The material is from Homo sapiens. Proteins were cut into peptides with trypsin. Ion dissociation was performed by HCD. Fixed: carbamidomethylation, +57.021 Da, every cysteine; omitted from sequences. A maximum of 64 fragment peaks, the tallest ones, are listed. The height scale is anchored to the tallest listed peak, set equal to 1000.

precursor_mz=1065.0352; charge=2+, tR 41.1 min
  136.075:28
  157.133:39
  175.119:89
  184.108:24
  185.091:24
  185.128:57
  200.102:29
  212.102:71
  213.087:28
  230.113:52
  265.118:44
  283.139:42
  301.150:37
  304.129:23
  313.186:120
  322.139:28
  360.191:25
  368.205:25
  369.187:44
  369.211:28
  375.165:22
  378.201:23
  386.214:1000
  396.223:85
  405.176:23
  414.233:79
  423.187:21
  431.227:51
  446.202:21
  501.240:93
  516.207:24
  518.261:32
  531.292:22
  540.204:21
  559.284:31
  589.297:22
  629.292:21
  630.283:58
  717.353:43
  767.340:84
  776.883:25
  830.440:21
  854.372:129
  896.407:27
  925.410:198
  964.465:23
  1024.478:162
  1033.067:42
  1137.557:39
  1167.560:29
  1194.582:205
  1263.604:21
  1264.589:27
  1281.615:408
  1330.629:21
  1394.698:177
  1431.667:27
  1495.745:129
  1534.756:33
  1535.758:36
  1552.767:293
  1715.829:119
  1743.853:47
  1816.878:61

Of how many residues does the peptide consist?
Residues: 20.

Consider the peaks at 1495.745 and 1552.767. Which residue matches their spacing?
Spacing 57.022 -> glycine (G), residue mass 57.021.

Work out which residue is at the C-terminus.
It is arginine (R).

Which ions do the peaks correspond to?
175.119 is y1, 386.214 is y3, 501.240 is y4, 630.283 is y5, 767.340 is y6, 854.372 is y7, 925.410 is y8, 1024.478 is y9, 1137.557 is y10, 1194.582 is y11, 1281.615 is y12, 1394.698 is y13, 1495.745 is y14, 1552.767 is y15, 776.883 is y15++, 1715.829 is y16, 1816.878 is y17, 185.128 is b2, 313.186 is b3, 414.233 is b4, 1743.853 is b17, 368.205 is y3-H2O, 369.187 is y3-NH3, 1263.604 is y12-H2O, 1264.589 is y12-NH3, 1534.756 is y15-H2O, 964.465 is y18-NH3++, 396.223 is b4-H2O, 559.284 is b5-H2O, 717.353 is b7-H2O, 830.440 is b8-H2O, 157.133 is a2, 184.108 is int(PN-CO), 185.091 is int(DP-CO), 200.102 is int(AQ), 212.102 is int(PN), 213.087 is int(DP), 230.113 is int(QT), 265.118 is int(TY), 283.139 is int(AQT-H2O), 301.150 is int(AQT), 304.129 is int(TYG-H2O), 322.139 is int(TYG), 423.187 is int(TYGT), 136.075 is imm. Y, 1535.758 is y15-H2O iso1

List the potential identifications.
{"LAQTYGTLSGLVASHEDPNR": "secure, 99%"}

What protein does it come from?
EMILIN-3 (EMILIN3, Q9NT22), residues 193 to 212.

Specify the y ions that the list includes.
y1, y3, y4, y5, y6, y7, y8, y9, y10, y11, y12, y13, y14, y15, y16 and y17.

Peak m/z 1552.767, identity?
m/z 1552.767 is assigned as y15, that is, the last 15 residues (GTLSGLVASHEDPNR), charge 1+.